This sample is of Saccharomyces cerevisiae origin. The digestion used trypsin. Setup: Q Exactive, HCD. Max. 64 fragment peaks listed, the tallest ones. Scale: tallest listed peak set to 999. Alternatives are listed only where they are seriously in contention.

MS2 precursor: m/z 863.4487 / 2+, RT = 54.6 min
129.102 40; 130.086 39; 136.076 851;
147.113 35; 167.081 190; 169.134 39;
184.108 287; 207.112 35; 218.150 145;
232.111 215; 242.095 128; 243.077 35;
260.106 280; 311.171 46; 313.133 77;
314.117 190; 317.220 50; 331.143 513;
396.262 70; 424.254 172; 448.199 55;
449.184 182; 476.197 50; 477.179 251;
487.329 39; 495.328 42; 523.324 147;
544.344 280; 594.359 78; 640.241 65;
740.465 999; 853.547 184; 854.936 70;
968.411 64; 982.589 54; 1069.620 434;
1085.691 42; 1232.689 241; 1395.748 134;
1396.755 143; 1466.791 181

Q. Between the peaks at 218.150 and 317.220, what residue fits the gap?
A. That is a gap of 99.070, so it matches valine (V) (residue mass 99.068).

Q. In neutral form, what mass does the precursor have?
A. Result 1724.883 Da; calc: (m/z − 1.00728) × 2.

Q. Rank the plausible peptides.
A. QMAYYSEIPVGGLVAK
Confidence: 0.99

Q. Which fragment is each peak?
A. y1 at 147.113 | y2 at 218.150 | y3 at 317.220 | y5 at 487.329 | y6 at 544.344 | y8 at 740.465 | y9 at 853.547 | y10 at 982.589 | y11 at 1069.620 | y12 at 1232.689 | y13 at 1395.748 | y14 at 1466.791 | b2 at 260.106 | b3 at 331.143 | y1-H2O at 129.102 | y1-NH3 at 130.086 | b2-H2O at 242.095 | b2-NH3 at 243.077 | b3-H2O at 313.133 | b3-NH3 at 314.117 | b4-H2O at 476.197 | b4-NH3 at 477.179 | b5-NH3 at 640.241 | b8-H2O at 968.411 | a2 at 232.111 | p-NH3++ at 854.936 | PVGG internal at 311.171 | PVGGL internal at 424.254 | PVGGLV internal at 523.324 | imm. Y at 136.076 | y13 iso1 at 1396.755

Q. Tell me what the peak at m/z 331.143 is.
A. m/z: 331.143 | Ion: b3 | Description: the first 3 residues (QMA), charge 1+

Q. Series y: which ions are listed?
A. y1, y2, y3, y5, y6, y8, y9, y10, y11, y12, y13 and y14.